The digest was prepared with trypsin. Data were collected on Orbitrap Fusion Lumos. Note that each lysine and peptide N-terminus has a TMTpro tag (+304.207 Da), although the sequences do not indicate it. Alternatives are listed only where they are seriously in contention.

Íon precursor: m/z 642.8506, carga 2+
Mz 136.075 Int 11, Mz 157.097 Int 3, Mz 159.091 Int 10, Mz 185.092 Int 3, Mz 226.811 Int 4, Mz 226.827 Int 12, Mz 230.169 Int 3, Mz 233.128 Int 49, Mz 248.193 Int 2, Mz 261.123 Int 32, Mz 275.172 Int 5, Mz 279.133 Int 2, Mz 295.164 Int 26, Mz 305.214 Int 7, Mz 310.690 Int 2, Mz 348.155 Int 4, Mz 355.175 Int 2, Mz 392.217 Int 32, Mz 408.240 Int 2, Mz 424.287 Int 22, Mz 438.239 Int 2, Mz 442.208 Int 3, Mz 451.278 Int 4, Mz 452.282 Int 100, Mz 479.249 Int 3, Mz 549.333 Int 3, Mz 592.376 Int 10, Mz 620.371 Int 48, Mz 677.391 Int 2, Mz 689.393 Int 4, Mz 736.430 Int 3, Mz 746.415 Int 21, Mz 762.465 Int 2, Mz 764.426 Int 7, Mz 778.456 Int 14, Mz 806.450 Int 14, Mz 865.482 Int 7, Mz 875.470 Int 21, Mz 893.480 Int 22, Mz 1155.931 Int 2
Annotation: y2 295.164, y3 392.217, y4 479.249, b1 452.282, b2 549.333, b3 620.371, b4 806.450, b5 893.480, b5-H2O 875.470, a1 424.287, a3 592.376, a4 778.456, a5 865.482, internal-SP-CO 157.097, internal-SP 185.092, internal-PY-CO 233.128, internal-PY 261.123, internal-SPY 348.155, internal-PAW 355.175, internal-PAWS 442.208, imm Y 136.075, imm W 159.091, intact tag 305.214
Candidate peptides:
* FPAWSPYL	almost certain
Mods: only the fixed ones; Chemical formula: C59[13C]7H90N10[15N]2O14; Explained intensity: 86%; Bond coverage: 6 of 7; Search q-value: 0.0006